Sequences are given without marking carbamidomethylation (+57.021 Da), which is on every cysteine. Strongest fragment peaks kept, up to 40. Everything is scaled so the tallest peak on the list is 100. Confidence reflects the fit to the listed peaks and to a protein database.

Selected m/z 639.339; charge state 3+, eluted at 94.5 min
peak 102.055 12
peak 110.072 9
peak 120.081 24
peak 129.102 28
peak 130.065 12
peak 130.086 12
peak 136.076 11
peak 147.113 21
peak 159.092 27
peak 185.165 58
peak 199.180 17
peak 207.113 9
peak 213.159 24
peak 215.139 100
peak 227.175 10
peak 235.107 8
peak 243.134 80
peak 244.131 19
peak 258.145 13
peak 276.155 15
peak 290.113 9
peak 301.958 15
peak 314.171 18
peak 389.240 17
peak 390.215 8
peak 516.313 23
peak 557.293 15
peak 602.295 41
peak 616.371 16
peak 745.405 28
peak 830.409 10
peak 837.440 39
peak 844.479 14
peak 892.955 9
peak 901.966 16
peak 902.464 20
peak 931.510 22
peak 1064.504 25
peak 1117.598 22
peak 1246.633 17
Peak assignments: 147.11 = y1 +K, 276.16 = y2 +E, 389.24 = y3 +L, 616.37 = y5 +NI, 745.41 = y6 +E, 844.48 = y7 +V, 931.51 = y8 +S, 1117.60 = y9 +W, 1246.63 = y10 +E, 837.44 = y14++, 901.97 = y15++ +E, 243.13 = b2 +IE, 314.17 = b3 +A, 129.10 = y1-H2O, 130.09 = y1-NH3, 258.15 = y2-H2O, 892.96 = y15-H2O++, 215.14 = a2, 199.18 = IL-CO internal, 227.18 = IL internal, 244.13 = DK internal, 102.06 = imm. E, 159.09 = imm. W, 902.46 = y15++ isotope
Candidate: IEALDKEWSVENILEK
Match confidence: 99%
Modified residues: none; Theoretical neutral mass: 1914.9939 Da; Matched intensity: 66%; Bond coverage: 12 of 15; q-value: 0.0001; Species: Arabidopsis thaliana

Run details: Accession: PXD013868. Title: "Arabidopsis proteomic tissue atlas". Species: Arabidopsis thaliana. Sample details: strain: Columbia-0; genotype: wild type. Peptides were produced with trypsin as the protease. Spectra from Q Exactive HF, fragmentation method HCD.